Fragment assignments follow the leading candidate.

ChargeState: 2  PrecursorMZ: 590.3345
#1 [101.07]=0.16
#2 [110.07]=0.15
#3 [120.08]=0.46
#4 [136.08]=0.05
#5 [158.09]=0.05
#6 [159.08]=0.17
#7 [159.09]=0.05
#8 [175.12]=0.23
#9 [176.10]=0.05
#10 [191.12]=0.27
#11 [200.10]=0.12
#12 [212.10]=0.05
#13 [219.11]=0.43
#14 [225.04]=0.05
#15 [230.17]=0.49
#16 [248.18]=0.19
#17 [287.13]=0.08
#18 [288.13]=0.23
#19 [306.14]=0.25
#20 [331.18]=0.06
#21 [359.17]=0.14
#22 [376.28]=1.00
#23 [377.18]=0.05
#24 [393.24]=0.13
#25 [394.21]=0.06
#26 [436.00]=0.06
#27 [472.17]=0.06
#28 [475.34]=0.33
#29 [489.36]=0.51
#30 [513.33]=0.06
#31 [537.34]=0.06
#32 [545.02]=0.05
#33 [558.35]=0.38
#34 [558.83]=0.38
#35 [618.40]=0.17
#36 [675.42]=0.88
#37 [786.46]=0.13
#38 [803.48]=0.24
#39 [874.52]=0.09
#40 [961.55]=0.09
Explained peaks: 376.28: y1 +K[+229.1629] | 489.36: y2 +I | 618.40: y3 +E | 675.42: y4 +G | 803.48: y5 +Q | 874.52: y6 +A | 961.55: y7 +S | 219.11: b2 +FA | 306.14: b3 +S | 377.18: b4 +A | 393.24: y5-H2O²⁺ | 288.13: b3-H2O | 359.17: b4-H2O | 191.12: a2 | 159.08: AS internal | 200.10: AQ internal | 287.13: SAQ internal | 101.07: immonium Q | 120.08: immonium F | 230.17: intact tag
Hits: {"FASAQGEIK[+229.1629]": "99%"}
Modified residues: a TMT 6/10/11-plex tag on K9
Theoretical neutral mass: 1178.6498 Da
Precursor error: +3.9 ppm
Explained intensity: 70%
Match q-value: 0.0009
Order not shown by the fragments: F1-A2

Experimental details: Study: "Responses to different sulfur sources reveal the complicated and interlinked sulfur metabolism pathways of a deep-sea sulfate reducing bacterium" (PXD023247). The specimen is from Oceanidesulfovibrio marinus. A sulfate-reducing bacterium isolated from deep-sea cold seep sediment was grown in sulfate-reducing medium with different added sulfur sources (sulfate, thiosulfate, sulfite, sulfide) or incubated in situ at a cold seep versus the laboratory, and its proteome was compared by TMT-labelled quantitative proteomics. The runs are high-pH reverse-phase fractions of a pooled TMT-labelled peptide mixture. Sample details: run type: fraction series; strain: CS1; material: cells. Cleavage enzyme: trypsin. MS/MS on Q Exactive Plus, fragmentation by HCD.